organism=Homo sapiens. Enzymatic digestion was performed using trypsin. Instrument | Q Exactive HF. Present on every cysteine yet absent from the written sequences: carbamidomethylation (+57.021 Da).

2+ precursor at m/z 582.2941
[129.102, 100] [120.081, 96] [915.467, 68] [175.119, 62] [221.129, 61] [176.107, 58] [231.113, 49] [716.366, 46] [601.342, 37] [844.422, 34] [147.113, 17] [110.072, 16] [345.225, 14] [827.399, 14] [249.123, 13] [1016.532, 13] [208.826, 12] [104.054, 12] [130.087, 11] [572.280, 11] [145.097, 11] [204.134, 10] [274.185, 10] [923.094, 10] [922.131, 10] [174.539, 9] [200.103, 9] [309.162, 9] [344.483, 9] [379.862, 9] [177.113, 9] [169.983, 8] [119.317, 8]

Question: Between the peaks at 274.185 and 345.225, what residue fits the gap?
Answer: The spacing comes out at 71.040. That corresponds to alanine (A), residue mass 71.037.

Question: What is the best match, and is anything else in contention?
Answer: FTAQDQQAVR 99%

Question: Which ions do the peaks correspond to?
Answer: Imm-F (120.081) | y8 (915.467) | y1 (175.119) | a2 (221.129) | b2-H2O (231.113) | y6 (716.366) | y5 (601.342) | y7 (844.422) | y3 (345.225) | y7-NH3 (827.399) | b2 (249.123) | y2 (274.185) | internal AQ (200.103)